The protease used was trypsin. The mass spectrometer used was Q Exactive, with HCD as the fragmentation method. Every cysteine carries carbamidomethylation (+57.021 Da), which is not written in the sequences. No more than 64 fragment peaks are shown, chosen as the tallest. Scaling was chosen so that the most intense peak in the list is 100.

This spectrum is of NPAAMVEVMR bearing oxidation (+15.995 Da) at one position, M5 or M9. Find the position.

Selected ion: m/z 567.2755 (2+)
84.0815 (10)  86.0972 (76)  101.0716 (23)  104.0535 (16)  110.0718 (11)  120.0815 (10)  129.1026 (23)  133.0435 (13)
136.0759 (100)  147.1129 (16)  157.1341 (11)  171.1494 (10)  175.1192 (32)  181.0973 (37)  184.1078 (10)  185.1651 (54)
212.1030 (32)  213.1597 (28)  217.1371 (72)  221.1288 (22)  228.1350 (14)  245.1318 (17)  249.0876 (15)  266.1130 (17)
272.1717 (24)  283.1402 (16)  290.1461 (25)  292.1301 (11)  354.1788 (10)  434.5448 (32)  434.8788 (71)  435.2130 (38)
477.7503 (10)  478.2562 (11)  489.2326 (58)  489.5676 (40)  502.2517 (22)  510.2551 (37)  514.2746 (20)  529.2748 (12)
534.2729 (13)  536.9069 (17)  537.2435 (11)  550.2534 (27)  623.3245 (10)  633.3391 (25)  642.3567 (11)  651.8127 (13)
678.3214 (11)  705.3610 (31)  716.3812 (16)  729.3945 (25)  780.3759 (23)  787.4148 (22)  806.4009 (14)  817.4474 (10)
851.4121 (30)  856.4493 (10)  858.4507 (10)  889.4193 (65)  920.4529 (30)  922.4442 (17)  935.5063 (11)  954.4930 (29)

The signal assigned to y4 at 534.2729 and y5 at 633.3391 is compatible with M5 and not with M9. The modification resides on M5; written in full, NPAAM[+15.9949]VEVMR.

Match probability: 0.99
What each peak is: [(104.05, "Imm-M"), (175.12, "y1"), (184.11, "a2"), (212.10, "b2"), (266.11, "b3-17"), (283.14, "b3"), (354.18, "b4"), (478.26, "y9-64^2"), (510.26, "y9^2"), (534.27, "y4"), (633.34, "y5"), (716.38, "y6-64"), (780.38, "y6"), (787.41, "y7-64"), (851.41, "y7"), (858.45, "y8-64"), (922.44, "y8")]